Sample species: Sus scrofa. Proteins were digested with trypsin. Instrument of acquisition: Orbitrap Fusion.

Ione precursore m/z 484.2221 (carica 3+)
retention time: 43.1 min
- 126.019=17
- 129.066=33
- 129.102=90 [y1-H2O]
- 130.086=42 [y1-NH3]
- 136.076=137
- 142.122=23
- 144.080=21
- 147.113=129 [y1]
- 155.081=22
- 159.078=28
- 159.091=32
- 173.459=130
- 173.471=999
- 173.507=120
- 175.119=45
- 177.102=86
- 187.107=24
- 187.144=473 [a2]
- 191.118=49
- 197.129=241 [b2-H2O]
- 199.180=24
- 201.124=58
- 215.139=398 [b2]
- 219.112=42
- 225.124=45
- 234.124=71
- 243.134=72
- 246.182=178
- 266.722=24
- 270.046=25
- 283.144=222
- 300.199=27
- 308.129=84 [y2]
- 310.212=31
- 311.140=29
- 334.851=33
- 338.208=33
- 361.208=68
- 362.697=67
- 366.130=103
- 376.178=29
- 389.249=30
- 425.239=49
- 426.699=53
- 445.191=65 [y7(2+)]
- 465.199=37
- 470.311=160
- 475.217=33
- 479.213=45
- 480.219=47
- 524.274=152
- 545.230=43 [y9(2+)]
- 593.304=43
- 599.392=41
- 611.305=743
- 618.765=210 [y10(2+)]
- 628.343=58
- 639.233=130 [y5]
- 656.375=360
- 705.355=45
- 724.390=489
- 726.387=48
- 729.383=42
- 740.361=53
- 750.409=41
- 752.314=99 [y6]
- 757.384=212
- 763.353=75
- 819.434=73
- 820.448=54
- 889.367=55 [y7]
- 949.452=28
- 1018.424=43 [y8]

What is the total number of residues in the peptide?
It has 12 residues.

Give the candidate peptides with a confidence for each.
TIFAEHISDEC[+58.0055]K, very strong, 99%

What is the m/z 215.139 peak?
The ion b2 gives the peak at m/z 215.139; it corresponds to the first 2 residues (TI), charge 1+.

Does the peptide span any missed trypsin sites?
No missed sites.

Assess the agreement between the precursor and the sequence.
Theory gives m/z 484.2221; the error is then -0.1 ppm.

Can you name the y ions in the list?
y1, y2, y5, y6, y7, y8, y9 and y10.